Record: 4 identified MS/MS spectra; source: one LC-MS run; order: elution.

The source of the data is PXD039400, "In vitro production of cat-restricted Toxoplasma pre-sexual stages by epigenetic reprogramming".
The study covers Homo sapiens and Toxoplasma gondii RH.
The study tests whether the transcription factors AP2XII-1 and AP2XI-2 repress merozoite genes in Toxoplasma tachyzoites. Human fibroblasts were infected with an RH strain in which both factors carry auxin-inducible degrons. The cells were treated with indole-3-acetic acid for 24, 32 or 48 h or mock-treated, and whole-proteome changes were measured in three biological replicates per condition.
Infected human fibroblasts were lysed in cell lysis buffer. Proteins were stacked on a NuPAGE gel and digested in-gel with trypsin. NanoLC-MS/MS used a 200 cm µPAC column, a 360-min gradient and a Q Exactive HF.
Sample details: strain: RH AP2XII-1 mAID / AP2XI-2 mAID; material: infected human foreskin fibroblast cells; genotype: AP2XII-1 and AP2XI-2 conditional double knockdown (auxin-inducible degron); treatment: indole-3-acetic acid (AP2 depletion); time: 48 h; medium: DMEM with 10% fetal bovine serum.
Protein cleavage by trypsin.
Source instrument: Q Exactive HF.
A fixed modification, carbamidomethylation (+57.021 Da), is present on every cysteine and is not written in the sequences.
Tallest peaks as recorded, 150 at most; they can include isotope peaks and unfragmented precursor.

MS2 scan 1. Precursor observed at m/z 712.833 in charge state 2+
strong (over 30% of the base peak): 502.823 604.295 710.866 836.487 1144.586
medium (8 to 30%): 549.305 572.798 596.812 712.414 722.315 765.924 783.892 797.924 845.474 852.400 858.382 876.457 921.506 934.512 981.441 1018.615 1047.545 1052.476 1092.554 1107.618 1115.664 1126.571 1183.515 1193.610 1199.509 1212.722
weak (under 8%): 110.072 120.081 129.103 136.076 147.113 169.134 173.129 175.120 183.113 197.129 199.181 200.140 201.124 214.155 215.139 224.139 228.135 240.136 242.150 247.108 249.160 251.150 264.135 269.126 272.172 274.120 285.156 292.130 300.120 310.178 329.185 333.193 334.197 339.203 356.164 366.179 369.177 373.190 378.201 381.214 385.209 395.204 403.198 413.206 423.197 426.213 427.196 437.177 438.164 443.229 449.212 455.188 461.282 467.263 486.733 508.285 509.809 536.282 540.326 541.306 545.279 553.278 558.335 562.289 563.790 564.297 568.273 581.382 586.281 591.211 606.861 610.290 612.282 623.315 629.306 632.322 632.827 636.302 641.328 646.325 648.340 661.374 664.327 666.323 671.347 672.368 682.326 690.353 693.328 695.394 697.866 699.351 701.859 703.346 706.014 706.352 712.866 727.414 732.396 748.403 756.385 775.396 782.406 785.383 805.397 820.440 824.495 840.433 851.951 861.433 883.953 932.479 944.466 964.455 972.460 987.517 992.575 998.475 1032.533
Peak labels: 147.113 -> y1 +K, 310.178 -> y2 +Y, 381.214 -> y3 +A, 549.305 -> y5 +PA, 664.327 -> y6 +D, 852.400 -> y8 +GM, 981.441 -> y9 +E, 1052.476 -> y10 +A, 1183.515 -> y11 +M, 242.150 -> b2 +QL, 373.190 -> b3 +M, 129.103 -> y1-H2O, 646.325 -> y6-H2O, 224.139 -> b2-H2O, 356.164 -> b3-NH3, 426.213 -> b4-H2O, 427.196 -> b4-NH3, 612.282 -> b6-H2O, 214.155 -> a2, 136.076 -> Imm-Y
Best candidate: QLMAEGMDPAAYK
ID confidence: very likely
Bonds covered: 9 of 12
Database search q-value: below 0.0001

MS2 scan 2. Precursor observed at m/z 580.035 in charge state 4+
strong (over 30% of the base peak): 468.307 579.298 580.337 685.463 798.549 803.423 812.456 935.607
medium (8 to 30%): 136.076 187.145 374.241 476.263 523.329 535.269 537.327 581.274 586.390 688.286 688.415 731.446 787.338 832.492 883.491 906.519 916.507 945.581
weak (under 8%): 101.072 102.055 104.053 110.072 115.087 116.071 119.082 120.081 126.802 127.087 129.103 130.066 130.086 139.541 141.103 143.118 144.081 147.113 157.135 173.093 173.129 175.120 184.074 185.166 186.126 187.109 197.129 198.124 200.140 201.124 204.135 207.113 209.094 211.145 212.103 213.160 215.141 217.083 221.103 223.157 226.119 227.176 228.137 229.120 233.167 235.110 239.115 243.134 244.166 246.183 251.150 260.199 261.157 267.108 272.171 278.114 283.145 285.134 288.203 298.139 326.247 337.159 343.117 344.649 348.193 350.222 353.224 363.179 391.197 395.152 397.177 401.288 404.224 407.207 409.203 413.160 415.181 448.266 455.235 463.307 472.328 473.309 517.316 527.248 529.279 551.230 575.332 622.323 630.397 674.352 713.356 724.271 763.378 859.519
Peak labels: 175.120 -> y1 +R, 391.197 -> y3 +TD, 551.230 -> y4 +C, 688.286 -> y5 +H, 344.649 -> y5++, 215.141 -> b2 +TL, 267.108 -> y4-H2O++, 197.129 -> b2-H2O, 187.145 -> a2, 102.055 -> Imm-E, 104.053 -> Imm-M, 110.072 -> Imm-H, 120.081 -> Imm-F
Best candidate: TLSLFHELASGM(+15.99)NIVHCTDR
ID confidence: very likely
Bonds covered: 5 of 19
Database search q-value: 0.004

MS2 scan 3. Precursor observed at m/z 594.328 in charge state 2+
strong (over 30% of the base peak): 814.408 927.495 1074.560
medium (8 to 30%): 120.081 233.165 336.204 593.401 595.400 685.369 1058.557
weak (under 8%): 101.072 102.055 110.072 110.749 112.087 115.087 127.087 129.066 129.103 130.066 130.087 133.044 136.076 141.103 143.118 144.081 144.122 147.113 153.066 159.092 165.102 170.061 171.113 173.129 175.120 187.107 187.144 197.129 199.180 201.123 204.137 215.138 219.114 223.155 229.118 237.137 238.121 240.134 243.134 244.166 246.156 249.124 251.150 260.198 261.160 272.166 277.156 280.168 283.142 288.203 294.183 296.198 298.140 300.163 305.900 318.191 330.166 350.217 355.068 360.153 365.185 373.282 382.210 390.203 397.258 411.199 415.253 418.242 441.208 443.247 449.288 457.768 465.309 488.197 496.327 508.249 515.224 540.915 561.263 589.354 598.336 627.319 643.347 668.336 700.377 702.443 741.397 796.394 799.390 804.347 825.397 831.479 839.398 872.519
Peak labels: 175.120 -> y1 +R, 288.203 -> y2 +L, 598.336 -> y4 +YF, 685.369 -> y5 +S, 814.408 -> y6 +E, 927.495 -> y7 +L, 1074.560 -> y8 +F, 261.160 -> b2 +IF, 418.242 -> y3-NH3, 668.336 -> y5-NH3, 796.394 -> y6-H2O, 233.165 -> a2, 215.138 -> int(LE-CO), 243.134 -> int(LE), 330.166 -> int(LES), 390.203 -> int(FLE), 102.055 -> Imm-E, 112.087 -> Imm-R-NH3, 120.081 -> Imm-F, 136.076 -> Imm-Y
Best candidate: IFLESYFLR
ID confidence: near certain
Bonds covered: 7 of 8
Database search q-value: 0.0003

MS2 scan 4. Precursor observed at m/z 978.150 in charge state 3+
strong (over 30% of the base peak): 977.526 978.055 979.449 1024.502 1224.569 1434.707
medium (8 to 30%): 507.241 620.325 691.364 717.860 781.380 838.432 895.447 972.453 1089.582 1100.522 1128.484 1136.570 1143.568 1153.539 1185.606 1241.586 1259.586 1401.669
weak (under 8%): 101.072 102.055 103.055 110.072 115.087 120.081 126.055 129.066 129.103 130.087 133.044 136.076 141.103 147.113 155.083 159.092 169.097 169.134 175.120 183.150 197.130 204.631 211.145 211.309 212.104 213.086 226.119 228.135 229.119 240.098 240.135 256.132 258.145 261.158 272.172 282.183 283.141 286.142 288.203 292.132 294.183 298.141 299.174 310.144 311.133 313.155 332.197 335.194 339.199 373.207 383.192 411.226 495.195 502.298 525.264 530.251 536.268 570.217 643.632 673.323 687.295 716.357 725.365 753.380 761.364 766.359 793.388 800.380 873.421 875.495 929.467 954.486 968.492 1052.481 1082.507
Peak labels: 147.113 -> y1 +K, 335.194 -> y3 +ST, 507.241 -> y5 +GD, 620.325 -> y6 +L, 691.364 -> y7 +A, 838.432 -> y8 +F, 895.447 -> y9 +G, 1024.502 -> y10 +E, 1153.539 -> y11 +E, 1224.569 -> y12 +A, 1434.707 -> y14 +PL, 717.860 -> y14++, 753.380 -> y15++ +A, 687.295 -> b8, 800.380 -> b9 +L, 1259.586 -> b14, 129.103 -> y1-H2O, 130.087 -> y1-NH3, 159.092 -> y3-H2O++, 240.098 -> b3-H2O, 570.217 -> b7-H2O, 1128.484 -> b13-H2O, 102.055 -> a1, 101.072 -> int(AG-CO), 129.066 -> int(AG), 141.103 -> int(PA-CO), 169.097 -> int(PA), 183.150 -> int(LP-CO), 211.145 -> int(LP), 240.135 -> int(PAA), 282.183 -> int(LPA), 286.142 -> int(LGD), 332.197 -> int(FAL), 411.226 -> int(PLAE), 120.081 -> Imm-F
Best candidate: EAGESGGVLGDSSLPAAPLAEEGFALGDSTK
ID confidence: very likely
Bonds covered: 15 of 30
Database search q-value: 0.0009